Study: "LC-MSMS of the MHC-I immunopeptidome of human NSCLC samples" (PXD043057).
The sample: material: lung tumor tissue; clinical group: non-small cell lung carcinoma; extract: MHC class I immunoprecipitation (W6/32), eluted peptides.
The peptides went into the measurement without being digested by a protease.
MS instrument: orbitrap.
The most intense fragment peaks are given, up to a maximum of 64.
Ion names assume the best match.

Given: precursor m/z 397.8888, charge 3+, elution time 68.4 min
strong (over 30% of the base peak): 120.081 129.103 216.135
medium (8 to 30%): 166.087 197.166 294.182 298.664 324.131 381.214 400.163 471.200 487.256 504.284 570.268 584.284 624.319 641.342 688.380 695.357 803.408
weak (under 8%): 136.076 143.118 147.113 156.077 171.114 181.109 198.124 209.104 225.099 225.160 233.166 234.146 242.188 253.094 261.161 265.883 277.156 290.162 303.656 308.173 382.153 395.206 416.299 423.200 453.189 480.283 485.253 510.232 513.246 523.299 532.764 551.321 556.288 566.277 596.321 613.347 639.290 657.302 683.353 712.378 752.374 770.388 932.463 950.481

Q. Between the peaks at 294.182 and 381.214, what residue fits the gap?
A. The two peaks differ by 87.032; this matches serine (S), residue mass 87.032.

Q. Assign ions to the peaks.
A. {"immonium F": 120.081, "int. SK": 216.135, "y1": 166.087, "b5-NH3": 624.319, "b5": 641.342, "y7": 803.408, "int. FDHA": 471.200, "int. DHA": 324.131, "b4": 504.284, "int. FDH": 400.163, "b4-NH3": 487.256, "y6": 688.380, "y3": 381.214, "b6-NH3": 695.357, "y2": 294.182, "int. LF-CO": 233.166, "y8": 950.481, "int. DH": 253.094, "int. LFDH": 513.246, "int. HA": 209.104, "b6": 712.378, "a5": 613.347, "int. DHAV": 423.200, "y5": 551.321, "y4": 480.283, "int. SK-H2O": 198.124, "b2-NH3": 225.160, "int. AV-CO": 143.118, "int. AV": 171.114, "int. DH-CO": 225.099, "y2-NH3": 277.156, "y8-H2O": 932.463, "int. HAV": 308.173, "int. HAVS": 395.206, "b2": 242.188, "int. LF": 261.161, "int. HA-CO": 181.109}

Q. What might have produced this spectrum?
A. KLFDHAVSKF
Reliability: 0.99

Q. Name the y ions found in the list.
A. y1, y2, y3, y4, y5, y6, y7 and y8.

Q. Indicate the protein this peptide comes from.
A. Long-chain-fatty-acid--CoA ligase 4 (ACSL4, O60488), residues 81 to 90.

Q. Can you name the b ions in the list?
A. b2, b4, b5 and b6.